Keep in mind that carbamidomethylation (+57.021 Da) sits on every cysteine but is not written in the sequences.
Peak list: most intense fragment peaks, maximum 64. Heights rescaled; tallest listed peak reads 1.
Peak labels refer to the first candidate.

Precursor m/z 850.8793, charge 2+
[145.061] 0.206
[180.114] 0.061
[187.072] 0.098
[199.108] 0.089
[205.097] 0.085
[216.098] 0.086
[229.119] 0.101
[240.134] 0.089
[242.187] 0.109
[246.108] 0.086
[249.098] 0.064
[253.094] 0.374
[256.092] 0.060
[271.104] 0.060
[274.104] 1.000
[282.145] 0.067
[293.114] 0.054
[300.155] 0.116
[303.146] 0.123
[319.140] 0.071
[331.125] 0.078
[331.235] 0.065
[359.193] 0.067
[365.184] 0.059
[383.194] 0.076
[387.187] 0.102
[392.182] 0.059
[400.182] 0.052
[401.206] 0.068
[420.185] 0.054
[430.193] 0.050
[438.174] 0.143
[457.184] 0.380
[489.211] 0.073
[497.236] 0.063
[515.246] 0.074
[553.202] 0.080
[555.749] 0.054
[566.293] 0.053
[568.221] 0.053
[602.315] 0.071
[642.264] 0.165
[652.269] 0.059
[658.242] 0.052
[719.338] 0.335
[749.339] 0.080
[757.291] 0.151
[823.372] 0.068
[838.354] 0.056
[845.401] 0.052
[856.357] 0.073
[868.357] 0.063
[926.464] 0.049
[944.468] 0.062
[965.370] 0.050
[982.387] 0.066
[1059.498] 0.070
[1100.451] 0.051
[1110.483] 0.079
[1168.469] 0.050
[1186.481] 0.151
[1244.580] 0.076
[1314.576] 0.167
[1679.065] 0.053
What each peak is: 205.097 [y1 +W] | 457.184 [y3 +HD] | 642.264 [y5 +GQ] | 757.291 [y6 +D] | 856.357 [y7 +V] | 1186.481 [y10 +SNE] | 1314.576 [y11 +K] | 145.061 [b2 +SG] | 274.104 [b3 +E] | 387.187 [b4 +I] | 602.315 [b6 +KS] | 845.401 [b8 +NE] | 944.468 [b9 +V] | 1059.498 [b10 +D] | 1244.580 [b12 +GQ] | 568.221 [y4-NH3] | 838.354 [y7-H2O] | 1168.469 [y10-H2O] | 256.092 [b3-H2O] | 926.464 [b9-H2O] | 246.108 [a3] | 359.193 [a4] | 187.072 [internal GE] | 229.119 [internal EV] | 242.187 [internal IK] | 253.094 [internal HD] | 282.145 [internal GEI-H2O] | 300.155 [internal GEI] | 331.125 [internal SNE] | 400.182 [internal VDGQ] | 430.193 [internal SNEV] | 438.174 [internal DGQH]
Best match: SGEIKSNEVDGQHDW (very high)
Mods: none; Molecular formula: C71H105N21O28; Cleavages seen: 10 of 14; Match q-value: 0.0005; Precursor neutral mass: 1699.744 Da

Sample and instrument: Sample organism: Caenorhabditis elegans. Proteins were proteolysed with chymotrypsin.